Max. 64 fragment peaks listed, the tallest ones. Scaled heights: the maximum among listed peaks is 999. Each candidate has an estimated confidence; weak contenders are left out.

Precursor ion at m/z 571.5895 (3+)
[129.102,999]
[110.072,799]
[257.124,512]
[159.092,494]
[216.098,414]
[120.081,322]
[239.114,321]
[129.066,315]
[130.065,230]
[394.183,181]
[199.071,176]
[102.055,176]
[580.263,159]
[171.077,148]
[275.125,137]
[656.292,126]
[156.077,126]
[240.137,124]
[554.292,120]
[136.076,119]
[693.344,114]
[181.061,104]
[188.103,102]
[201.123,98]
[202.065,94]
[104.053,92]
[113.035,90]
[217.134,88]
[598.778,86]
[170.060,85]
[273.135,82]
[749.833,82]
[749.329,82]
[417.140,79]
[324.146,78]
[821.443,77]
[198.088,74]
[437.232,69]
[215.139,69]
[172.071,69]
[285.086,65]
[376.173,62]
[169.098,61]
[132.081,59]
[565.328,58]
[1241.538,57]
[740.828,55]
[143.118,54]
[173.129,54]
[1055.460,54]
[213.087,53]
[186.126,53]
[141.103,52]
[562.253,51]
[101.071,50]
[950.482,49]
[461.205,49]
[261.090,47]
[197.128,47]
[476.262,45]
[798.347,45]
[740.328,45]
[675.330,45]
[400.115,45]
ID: TNWDDMEKIWHHT (very strong)
Elemental formula: C76H105N21O23S; Mass error: +3.1 ppm; Cleavages seen: 9 of 12; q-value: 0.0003; Order taken from the database: T1-N2, D5-M6, H12-T13
Fragment assignments: y1-H2O+ at 102.055, immonium M at 104.053, immonium H at 110.072, y2++ at 129.066, immonium W at 159.092, a2+ at 188.103, b2-H2O+ at 198.088, b2-NH3+ at 199.071, b2+ at 216.098, y2-H2O+ at 239.114, y2+ at 257.124, int. ME at 261.090, int. HH at 275.125, int. WH at 324.146, y3-H2O+ at 376.173, y3+ at 394.183, int. WDD at 417.140, int. IWH at 437.232, int. WHH at 461.205, y4-H2O+ at 562.253, int. KIWH at 565.328, y4+ at 580.263, y9++ at 598.778, y10++ at 656.292, y5-H2O+ at 675.330, y5+ at 693.344, y11-H2O++ at 740.328, y11-H2O++ M+1 at 740.828, y11++ at 749.329, y11++ M+1 at 749.833, y6+ at 821.443, y7+ at 950.482

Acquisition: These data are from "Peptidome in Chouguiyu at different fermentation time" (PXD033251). Sample organism: Siniperca chuatsi. These peptides were analyzed without prior protease digestion. Acquisition details: instrument Q Exactive HF, fragmentation HCD.